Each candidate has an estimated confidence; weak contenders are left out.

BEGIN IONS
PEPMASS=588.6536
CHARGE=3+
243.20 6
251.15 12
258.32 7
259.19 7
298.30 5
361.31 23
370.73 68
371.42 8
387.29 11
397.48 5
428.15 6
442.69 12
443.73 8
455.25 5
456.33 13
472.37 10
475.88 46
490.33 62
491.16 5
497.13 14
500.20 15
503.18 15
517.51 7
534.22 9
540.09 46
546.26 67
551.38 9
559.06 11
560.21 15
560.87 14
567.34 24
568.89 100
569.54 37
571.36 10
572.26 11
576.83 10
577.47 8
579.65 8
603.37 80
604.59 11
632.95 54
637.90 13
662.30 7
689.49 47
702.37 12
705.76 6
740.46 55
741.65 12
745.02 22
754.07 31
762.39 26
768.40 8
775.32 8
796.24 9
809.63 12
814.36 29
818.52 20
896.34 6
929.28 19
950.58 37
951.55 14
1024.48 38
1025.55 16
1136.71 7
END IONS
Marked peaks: 361.31 y3+ +VSR | 490.33 y4+ +E | 603.37 y5+ +L | 740.46 y6+ +H | 370.73 y6++ | 950.58 y8+ +PI | 475.88 y8++ | 1136.71 y9+ +W | 568.89 y9++ | 632.95 y10++ +K | 689.49 y11++ +I | 754.07 y12++ +E | 503.18 y12+++ | 818.52 y13++ +E | 546.26 y13+++ | 258.32 b3+ +GAE | 387.29 b4+ +E | 500.20 b5+ +I | 814.36 b7+ +KW | 456.33 b8++ +P | 1024.48 b9+ +I | 637.90 b11++ +HL | 702.37 b12++ +E | 745.02 y12-H2O++ | 809.63 y13-H2O++ | 472.37 y4-H2O+ or a5+ | 491.16 y4+ 13C | 741.65 y6+ 13C | 951.55 y8+ 13C | 1025.55 b9+ 13C
Possible sequences:
#1 GAEEIKWPIHLEVSR [0.99]
Modified residues: none
Mass error: +1.3 ppm
Protein: Os08g0310100 protein (Os08g0310100, A0A8J8Y8I2)
Location: 192-206
Organism: Oryza sativa

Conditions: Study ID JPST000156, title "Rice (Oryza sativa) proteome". The analysed material came from Oryza sativa. The sample: material: undifferentiated cultured cells; extract: tryptic digest. Peptides were generated by digestion with trypsin. Measured on LTQ Orbitrap. Low-resolution MS/MS; allow 0.5 m/z on fragment masses.